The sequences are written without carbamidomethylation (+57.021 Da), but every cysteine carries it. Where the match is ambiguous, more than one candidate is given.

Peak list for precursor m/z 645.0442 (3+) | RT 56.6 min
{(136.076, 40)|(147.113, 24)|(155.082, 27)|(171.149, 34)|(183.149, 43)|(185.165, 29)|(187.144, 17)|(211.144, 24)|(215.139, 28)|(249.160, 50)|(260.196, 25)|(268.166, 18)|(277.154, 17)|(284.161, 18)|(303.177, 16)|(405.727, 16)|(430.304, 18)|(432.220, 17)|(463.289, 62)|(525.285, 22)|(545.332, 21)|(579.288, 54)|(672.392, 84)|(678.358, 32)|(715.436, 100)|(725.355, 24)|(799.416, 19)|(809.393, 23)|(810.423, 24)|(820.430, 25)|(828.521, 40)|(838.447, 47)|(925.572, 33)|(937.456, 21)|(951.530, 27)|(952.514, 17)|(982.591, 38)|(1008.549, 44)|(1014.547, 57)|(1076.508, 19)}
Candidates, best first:
* VVSQHSSLLGPLAVDAVLK (prob. 0.99)
Mods: none
Chemical formula: C87H149N23O26
Monoisotopic mass: 1932.1044 Da
Error: +3.3 ppm
Share of listed intensity explained: 52%
Bonds covered: 10 of 18
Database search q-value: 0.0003
Source protein: T-complex protein 1 subunit delta (PSYICH_LOCUS4729, A0A9P0GAJ2)
Residues: 168-186
Organism: Psylliodes chrysocephalus
Precursor neutral mass: 1932.111 Da
Ions assigned:
- y1, 147.113
- internal GP, 155.082
- a2, 171.149
- internal PL-CO, 183.149
- internal PL, 211.144
- y2, 260.196
- b3-H2O, 268.166
- y4, 430.304
- y9++, 463.289
- y5, 545.332
- y7, 715.436
- b7, 725.355
- b8-H2O, 820.430
- y8, 828.521
- b8, 838.447
- y9, 925.572
- b9, 951.530
- y10, 982.591
- b10, 1008.549

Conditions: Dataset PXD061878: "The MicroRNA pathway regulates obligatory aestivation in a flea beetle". The sample comes from Psylliodes chrysocephalus. Protease: trypsin. For these measurements the instrument was Q Exactive and fragmentation was done by HCD.